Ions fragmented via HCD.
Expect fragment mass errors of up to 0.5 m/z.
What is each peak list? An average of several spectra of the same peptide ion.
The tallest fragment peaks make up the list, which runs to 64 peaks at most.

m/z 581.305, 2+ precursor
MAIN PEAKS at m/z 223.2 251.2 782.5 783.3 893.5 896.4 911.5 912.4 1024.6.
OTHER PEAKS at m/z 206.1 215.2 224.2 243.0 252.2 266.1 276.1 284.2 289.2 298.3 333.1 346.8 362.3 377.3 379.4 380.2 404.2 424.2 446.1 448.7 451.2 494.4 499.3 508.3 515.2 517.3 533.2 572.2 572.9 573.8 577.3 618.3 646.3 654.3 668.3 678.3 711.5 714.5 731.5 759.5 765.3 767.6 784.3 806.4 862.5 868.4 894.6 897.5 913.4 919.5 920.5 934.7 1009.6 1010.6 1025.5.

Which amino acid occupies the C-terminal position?
Lysine (K).

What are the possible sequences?
* HLEAGC(cam)DLL(+6)K | 99%

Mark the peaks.
mz,ion
266.1,y2
379.4,y3
494.4,y4
654.3,y5
711.5,y6
782.5,y7
911.5,y8
1024.6,y9
251.2,b2
380.2,b3
451.2,b4
508.3,b5
668.3,b6
783.3,b7
896.4,b8
893.5,y8-H2O
223.2,a2
868.4,a8
362.3,y3-NH3 or b3-H2O
572.2,parent-H2O 2+
784.3,b7 13C
894.6,y8-H2O 13C
897.5,b8 13C
912.4,y8 13C
1025.5,y9 13C

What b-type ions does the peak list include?
b2, b3, b4, b5, b6, b7 and b8.

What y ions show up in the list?
y2, y3, y4, y5, y6, y7, y8 and y9.